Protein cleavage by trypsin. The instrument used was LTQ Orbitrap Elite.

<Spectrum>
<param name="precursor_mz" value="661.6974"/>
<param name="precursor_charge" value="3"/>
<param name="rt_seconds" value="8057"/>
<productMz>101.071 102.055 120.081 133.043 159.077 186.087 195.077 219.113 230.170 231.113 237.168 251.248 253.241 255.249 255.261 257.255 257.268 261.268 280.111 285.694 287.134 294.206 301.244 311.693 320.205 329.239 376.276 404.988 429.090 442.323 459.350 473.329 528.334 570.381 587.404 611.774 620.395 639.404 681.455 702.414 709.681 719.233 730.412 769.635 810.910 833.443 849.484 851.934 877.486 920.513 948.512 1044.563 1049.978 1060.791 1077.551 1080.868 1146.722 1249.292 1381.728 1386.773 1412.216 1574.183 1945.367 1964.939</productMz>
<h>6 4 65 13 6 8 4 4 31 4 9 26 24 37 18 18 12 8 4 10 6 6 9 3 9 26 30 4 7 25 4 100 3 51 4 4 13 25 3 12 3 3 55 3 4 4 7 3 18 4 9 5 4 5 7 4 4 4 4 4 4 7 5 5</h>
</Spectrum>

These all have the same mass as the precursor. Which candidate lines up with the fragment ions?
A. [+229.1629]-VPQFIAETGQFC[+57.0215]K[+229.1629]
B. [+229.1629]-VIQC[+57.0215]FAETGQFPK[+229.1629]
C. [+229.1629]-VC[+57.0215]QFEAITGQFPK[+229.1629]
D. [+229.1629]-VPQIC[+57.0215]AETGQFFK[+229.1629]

Answer: B
Matched b and y ions per candidate: 2 for A, 11 for B, 6 for C and 2 for D.

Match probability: 0.99
Assignments:
376.276 y1
473.329 y2
237.168 y2(2+)
620.395 y3
329.239 b1
442.323 b2
570.381 b3
730.412 b4
877.486 b5
948.512 b6
1077.551 b7
301.244 a1
702.414 a4
849.484 a5
159.077 internal-TG
186.087 internal-GQ
219.113 internal-FA
287.134 internal-TGQ
101.071 immonium Q
102.055 immonium E
120.081 immonium F
133.043 immonium C(cam)
230.170 whole tag